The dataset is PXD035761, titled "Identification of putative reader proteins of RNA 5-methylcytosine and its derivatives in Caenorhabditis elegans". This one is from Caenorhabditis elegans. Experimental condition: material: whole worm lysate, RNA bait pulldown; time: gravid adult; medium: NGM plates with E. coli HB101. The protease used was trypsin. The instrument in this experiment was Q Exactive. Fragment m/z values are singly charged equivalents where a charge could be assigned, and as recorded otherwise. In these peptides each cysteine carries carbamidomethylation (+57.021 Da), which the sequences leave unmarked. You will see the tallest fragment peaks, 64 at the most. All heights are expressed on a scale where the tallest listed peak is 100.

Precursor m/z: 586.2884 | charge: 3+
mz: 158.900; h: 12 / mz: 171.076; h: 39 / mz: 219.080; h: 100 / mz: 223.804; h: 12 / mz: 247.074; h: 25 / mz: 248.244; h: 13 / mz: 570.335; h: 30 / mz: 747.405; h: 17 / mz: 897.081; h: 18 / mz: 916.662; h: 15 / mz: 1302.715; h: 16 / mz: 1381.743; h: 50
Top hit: DMEPYLAHMVPGLQR
Est. probability: 0.60
Observed mass: 1755.843 Da
Fragment matches: {"219.080": "a2+", "1381.743": "y12+", "570.335": "y5+", "247.074": "b2+"}